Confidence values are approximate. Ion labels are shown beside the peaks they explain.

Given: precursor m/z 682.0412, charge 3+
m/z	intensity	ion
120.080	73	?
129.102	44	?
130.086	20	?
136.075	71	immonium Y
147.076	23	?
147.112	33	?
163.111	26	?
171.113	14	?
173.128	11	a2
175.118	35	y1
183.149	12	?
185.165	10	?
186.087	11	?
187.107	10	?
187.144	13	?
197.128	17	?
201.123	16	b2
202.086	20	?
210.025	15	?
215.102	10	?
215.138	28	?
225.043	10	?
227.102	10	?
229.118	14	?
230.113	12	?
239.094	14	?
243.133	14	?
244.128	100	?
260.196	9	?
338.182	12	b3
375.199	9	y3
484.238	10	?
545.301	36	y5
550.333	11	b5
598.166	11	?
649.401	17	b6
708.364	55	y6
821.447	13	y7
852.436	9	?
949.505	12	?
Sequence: LSHLVVLTSGDTLYGLAER
Conf.: confident, 99%
Mods: none
Monoisotopic mass: 2043.1001 Da
Intensity explained: 32%
Bonds covered: 9 of 18
Taxon: Homo sapiens
Cleavage: one end was not made by the enzyme

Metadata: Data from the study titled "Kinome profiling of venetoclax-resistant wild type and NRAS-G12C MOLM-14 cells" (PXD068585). Source organism: Homo sapiens. Recorded for this sample: strain: MOLM-14; material: cells; genotype: NRAS G12C; extract: multiplexed kinase inhibitor bead enrichment. Proteolysis was carried out with trypsin. The fragmentation method was HCD, and the measurements were made on Q Exactive HF.